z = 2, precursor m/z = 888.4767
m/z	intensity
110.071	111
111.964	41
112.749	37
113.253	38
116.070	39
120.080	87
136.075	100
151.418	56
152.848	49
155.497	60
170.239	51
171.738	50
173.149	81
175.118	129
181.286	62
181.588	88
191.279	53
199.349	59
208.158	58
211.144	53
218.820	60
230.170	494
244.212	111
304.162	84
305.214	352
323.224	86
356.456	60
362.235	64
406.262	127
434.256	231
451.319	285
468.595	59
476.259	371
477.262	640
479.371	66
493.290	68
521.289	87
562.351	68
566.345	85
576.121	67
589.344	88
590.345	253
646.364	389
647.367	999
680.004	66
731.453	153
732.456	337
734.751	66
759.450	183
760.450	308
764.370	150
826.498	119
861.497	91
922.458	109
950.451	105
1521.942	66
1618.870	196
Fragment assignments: cleaved tag 305.214; y1 451.319; b1 434.256; b5 764.370; a1 406.262; y4 826.498; a6 922.458; b6 950.451; imm(F) 120.080; b2 521.289; y2 566.345; a2 493.290
First choice: [TMTpro]-ESEGGWFIDK[TMTpro] (99%)
Modified residues: a TMTpro tag on the N-terminus and a TMTpro tag on K10 | Formula: C69[13C]14H124N14[15N]4O24 | Precursor mass error: +0.1 ppm | Matched intensity: 21% | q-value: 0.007

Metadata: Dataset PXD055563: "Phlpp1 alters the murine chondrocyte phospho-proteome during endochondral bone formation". The specimen is from Mus musculus. The sample: material: chondrocytes; extract: total protein (unenriched); fraction: 12. Proteins were subjected to digestion with trypsin. The mass spectrometer used for acquisition was Orbitrap Fusion Lumos.